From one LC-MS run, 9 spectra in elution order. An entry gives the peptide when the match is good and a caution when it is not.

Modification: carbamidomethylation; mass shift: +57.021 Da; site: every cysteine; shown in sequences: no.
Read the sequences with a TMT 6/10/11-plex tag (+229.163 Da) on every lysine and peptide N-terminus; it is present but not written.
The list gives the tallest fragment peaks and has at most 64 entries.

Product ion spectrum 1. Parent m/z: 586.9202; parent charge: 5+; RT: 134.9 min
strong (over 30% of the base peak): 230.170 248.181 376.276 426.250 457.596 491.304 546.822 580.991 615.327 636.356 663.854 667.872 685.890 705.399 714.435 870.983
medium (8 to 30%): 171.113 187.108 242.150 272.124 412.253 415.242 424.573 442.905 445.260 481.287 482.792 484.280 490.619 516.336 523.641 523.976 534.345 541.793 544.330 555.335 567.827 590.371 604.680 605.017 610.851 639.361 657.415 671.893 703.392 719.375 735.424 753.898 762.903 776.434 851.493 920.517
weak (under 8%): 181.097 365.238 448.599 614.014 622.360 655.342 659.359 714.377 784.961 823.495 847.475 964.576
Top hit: TNVLGHLQQGGAPTPFDRNYGTK with an M+1 precursor (99%)
Order taken from the database: T1-N2, R18-Y20, G21-T22
Labelled peaks:
intact tag	230.170
y1	376.276
b6^2	426.250
y9^3	442.905
b2	445.260
b7^2	482.792
y6^2	484.280
a3	516.336
y3	534.345
y7^2	541.793
b3	544.330
b8^2	546.822
b9^2	610.851
y8^2	615.327
b10^2	639.361
y9-17^2	655.342
b4	657.415
b11-17^2	659.359
y9^2	663.854
b11^2	667.872
b12^2	703.392
y10^2	714.377
b5	714.435
y11-18^2	753.898
y11^2	762.903
a6	823.495
b6	851.493
b7	964.576

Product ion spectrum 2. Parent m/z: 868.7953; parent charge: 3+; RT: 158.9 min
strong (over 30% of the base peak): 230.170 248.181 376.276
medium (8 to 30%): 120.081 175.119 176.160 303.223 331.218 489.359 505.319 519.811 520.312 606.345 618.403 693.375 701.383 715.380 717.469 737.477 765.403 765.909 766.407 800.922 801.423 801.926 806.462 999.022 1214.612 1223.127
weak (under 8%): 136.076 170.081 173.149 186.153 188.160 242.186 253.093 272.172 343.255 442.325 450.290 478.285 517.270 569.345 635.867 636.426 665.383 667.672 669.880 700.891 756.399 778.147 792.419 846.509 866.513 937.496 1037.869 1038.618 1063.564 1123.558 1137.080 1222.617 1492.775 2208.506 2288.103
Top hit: TFQSLMNSNSNFREVLEK with an M+2 precursor (95%)
Order taken from the database: N7-R13
Labelled peaks:
imm F	120.081
intact tag	230.170
a1	303.223
b1	331.218
y1	376.276
a2	450.290
b2	478.285
y2	505.319
b3	606.345
y3	618.403
a4	665.383
b4	693.375
y4	717.469
b5	806.462
y5	846.509
b6	937.496
y15^2	999.022

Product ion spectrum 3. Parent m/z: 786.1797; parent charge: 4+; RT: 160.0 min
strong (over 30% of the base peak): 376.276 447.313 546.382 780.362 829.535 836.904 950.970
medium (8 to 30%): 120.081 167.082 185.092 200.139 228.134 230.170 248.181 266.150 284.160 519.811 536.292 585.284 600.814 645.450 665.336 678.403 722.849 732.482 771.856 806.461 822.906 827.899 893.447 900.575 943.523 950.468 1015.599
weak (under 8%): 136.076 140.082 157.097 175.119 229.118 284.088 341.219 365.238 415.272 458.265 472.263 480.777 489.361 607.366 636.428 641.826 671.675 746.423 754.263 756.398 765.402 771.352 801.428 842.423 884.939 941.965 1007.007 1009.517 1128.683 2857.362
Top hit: LTYAQHQEEDDLLNLIDAPSVVAK with an M+1 precursor (99%)
Order taken from the database: L1-Y3
Labelled peaks:
imm Y	136.076
internal PS-28	157.097
internal PS-18	167.082
internal PS	185.092
internal LN-28	200.139
internal LN	228.134
internal DL	229.118
intact tag	230.170
internal PSV-18	266.150
internal PSV	284.160
internal LLN	341.219
y1	376.276
y6^2	415.272
y2	447.313
b6^2	472.263
b7^2	536.292
y3	546.382
b8^2	600.814
b3	607.366
y4	645.450
b9^2	665.336
b4	678.403
b10^2	722.849
y5	732.482
b11-18^2	771.352
b11-17^2	771.856
b11^2	780.362
b5	806.461
b12-18^2	827.899
y6	829.535
b12^2	836.904
b13-17^2	884.939
b13^2	893.447
y7	900.575
b6	943.523
b14^2	950.468
b14^2 isotope	950.970
b15^2	1007.007
y8	1015.599
y9	1128.683

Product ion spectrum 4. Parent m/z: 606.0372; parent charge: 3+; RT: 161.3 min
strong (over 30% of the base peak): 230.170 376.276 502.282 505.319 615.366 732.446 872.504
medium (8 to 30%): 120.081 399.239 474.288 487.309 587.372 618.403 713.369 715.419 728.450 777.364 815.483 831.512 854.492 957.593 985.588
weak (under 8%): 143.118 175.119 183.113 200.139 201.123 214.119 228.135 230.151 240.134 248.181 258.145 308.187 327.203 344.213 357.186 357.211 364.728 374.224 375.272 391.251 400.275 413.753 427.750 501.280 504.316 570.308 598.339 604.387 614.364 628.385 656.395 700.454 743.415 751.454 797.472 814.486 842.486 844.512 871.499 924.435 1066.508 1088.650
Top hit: GSQIISGIVNLEK (99%)
Order taken from the database: G1-S2
Labelled peaks:
internal IS-18	183.113
internal NL-28	200.139
internal IS	201.123
internal VN	214.119
internal NL	228.135
intact tag	230.170
internal ISG-18	240.134
internal ISG	258.145
internal IVN	327.203
internal SGIV	357.211
b2	374.224
y1	376.276
a3	474.288
y2-18	487.309
b3	502.282
y2	505.319
a4	587.372
b4-17	598.339
b4	615.366
y3	618.403
a5	700.454
y4-17	715.419
b5	728.450
y4	732.446
b6-18	797.472
y5-17	814.486
b6	815.483
y5	831.512
a7	844.512
b7-18	854.492
b7	872.504
a8	957.593
b8	985.588
y8	1088.650

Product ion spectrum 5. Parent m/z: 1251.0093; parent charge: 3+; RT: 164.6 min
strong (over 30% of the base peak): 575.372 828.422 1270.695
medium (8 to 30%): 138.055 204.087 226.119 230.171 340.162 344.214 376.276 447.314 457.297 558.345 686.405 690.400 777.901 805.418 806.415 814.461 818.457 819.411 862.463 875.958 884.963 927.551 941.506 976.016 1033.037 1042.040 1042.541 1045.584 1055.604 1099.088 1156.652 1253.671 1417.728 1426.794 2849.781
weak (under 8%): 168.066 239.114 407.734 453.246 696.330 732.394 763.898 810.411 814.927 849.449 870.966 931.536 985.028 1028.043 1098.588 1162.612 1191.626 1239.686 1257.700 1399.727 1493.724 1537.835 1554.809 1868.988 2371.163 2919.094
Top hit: NLTQQLQTTCHTLLSNIQGVPQNIQDQAK with an M+1 precursor (99%)
Order taken from the database: G19-V20, P21-Q22
Labelled peaks:
internal PQ	226.119
intact tag	230.171
internal HT	239.114
internal PQN	340.162
b1	344.214
y1	376.276
y2	447.314
internal PQNI	453.246
b2	457.297
b3	558.345
y3	575.372
b4	686.405
y4	690.400
internal PQNIQD	696.330
b11^2	777.901
b5	814.461
y5	818.457
b12-18^2	819.411
b12^2	828.422
b13-18^2	875.958
b13^2	884.963
b6	927.551
y6	931.536
b14^2	941.506
b15-18^2	976.016
b15^2	985.028
b16-18^2	1033.037
b16^2	1042.040
b16^2 isotope	1042.541
y7	1045.584
b7	1055.604
b17^2	1098.588
b17^2 isotope	1099.088
b8	1156.652
b18^2	1162.612
b9-18	1239.686
y9-17	1253.671
b9	1257.700
y9	1270.695
b10-18	1399.727
b10	1417.728
y11	1426.794
y15	1868.988

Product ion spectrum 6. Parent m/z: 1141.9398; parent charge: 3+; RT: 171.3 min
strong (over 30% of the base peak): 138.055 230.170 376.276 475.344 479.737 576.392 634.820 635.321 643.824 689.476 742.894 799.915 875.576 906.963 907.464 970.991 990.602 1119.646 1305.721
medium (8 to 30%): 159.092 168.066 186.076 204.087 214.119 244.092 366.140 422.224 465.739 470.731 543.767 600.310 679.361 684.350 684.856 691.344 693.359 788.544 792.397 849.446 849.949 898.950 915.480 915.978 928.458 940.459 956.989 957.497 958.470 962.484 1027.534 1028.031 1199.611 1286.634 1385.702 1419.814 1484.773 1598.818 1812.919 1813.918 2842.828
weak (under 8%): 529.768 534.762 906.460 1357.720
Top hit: ASSTDM[Oxidation]PSQISVVNVDQLWEDSVLTVK with an M+1 precursor (75%); else ASSTDMP[Oxidation]SQISVVNVDQLWEDSVLTVK with an M+1 precursor (5%); else ASSTDM[Oxidation]PSQISVVN[Deamidated]VDQLWEDSVLTVK (5%); else other (15%)
Labelled peaks under the best match:
imm W	159.092
intact tag	230.170
y1	376.276
y2	475.344
y3	576.392
y4	689.476
b5	691.344
y5	788.544
y6	875.576
b8-64	958.470
y7	990.602
y8	1119.646
b10-64	1199.611
b11-64	1286.634
y9	1305.721
y22-18^2	1357.720
b12-64	1385.702
b13-64	1484.773
b14-64	1598.818
b16-64	1812.919
b16-64 isotope	1813.918

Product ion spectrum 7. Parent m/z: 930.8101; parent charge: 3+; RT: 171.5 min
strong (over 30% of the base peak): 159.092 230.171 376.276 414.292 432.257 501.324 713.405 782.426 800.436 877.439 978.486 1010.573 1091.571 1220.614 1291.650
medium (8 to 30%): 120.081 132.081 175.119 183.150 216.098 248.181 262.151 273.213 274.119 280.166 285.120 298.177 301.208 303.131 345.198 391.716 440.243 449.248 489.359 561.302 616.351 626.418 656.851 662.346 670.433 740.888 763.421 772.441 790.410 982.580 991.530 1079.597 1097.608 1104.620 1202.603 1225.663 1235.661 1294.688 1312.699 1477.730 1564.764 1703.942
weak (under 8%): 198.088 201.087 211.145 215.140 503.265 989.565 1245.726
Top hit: AISPDSPISQSWAEITSQTEGLSR with an M+1 precursor (99%)
Order taken from the database: P4-D5, P7-I8, G21-L22
Labelled peaks:
imm W	159.092
y1	175.119
internal PI-28	183.150
internal SQ-18	198.088
internal AE	201.087
internal PI	211.145
internal IT	215.140
internal SQ	216.098
intact tag	230.171
y2	262.151
a1	273.213
internal SW	274.119
internal ISP-18	280.166
internal SQS-18	285.120
internal ISP	298.177
b1	301.208
internal SQS	303.131
b2	414.292
y4	432.257
b3	501.324
y5	561.302
y6	662.346
b5	713.405
a6	772.441
b6-18	782.426
y7	790.410
b6	800.436
y8	877.439
y9	978.486
a8	982.580
b8	1010.573
b9-18	1079.597
y10	1091.571
b9	1097.608
y11-18	1202.603
y11	1220.614
b10	1225.663
y12	1291.650
b11-18	1294.688
b11	1312.699
y13	1477.730
y14	1564.764

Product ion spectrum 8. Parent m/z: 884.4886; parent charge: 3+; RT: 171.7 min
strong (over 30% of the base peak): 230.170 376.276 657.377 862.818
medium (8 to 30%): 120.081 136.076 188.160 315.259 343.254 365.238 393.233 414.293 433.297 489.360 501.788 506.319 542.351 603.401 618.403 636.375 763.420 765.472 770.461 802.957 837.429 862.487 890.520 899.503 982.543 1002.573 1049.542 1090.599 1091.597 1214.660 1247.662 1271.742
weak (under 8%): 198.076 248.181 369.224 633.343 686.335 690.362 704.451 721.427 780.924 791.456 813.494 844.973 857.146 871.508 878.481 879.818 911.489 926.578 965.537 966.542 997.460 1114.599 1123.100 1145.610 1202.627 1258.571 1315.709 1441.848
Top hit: YLQEVIDVLETDGHFREK with an M+2 precursor (75%); else other (25%)
Labelled peaks:
imm F	120.081
imm Y	136.076
intact tag	230.170
a1	365.238
y1	376.276
b1	393.233
y6^2	501.788
b2	506.319
b4	763.420
y4-17	791.456
b5	862.487
y6	1002.573
b7	1090.599
b7 isotope	1091.597

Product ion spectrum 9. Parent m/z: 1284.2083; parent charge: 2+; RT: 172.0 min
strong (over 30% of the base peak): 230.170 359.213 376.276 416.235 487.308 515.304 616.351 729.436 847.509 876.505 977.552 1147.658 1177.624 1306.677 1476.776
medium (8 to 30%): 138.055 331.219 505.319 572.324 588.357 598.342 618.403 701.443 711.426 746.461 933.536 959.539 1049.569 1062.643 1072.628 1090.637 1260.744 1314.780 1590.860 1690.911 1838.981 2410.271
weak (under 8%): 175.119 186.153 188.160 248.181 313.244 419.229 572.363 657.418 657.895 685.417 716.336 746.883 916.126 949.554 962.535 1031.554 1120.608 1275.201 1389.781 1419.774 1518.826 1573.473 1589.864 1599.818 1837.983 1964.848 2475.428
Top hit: EGVTIFTLGIEGASDTQLEK with an M+1 precursor (99%)
Order taken from the database: none
Labelled peaks:
intact tag	230.170
a1	331.219
b1	359.213
y1	376.276
b2	416.235
internal FTLG	419.229
a3	487.308
y2	505.319
b3	515.304
a4	588.357
b4-18	598.342
b4	616.351
y3	618.403
a5	701.443
b5-18	711.426
b5	729.436
y4	746.461
y5	847.509
b6	876.505
a7	949.554
b7-18	959.539
y6	962.535
b7	977.552
y7-18	1031.554
y7	1049.569
a8	1062.643
b8-18	1072.628
b8	1090.637
y8	1120.608
b9	1147.658
y9	1177.624
b10	1260.744
prec-17^2	1275.201
y10	1306.677
b11	1389.781
y12	1476.776
y13	1589.864
y13 isotope	1590.860
y14	1690.911
y15	1837.983
y15 isotope	1838.981

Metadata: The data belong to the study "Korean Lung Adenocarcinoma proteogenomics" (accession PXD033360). The sample under study is from Homo sapiens. Proteogenomic study of lung adenocarcinoma in never-smokers lacking EGFR and ALK alterations, integrating genome, transcriptome and TMT-based proteome and phosphoproteome of tumors and adjacent normal tissue. Tumors were classified into proliferation, immune, angiogenesis and metabolism subgroups with distinct outcomes. Each run is one high-pH fraction of a TMT 10-plex set mixing several patients' samples. Sample details: material: lung tissue; clinical group: never-smoker lung adenocarcinoma without EGFR or ALK alteration; extract: tryptic peptides, high-pH reversed-phase fraction, global proteome; fraction: 16. The protease used was trypsin. Mass spectrometer: Q Exactive. Fragmentation method: HCD.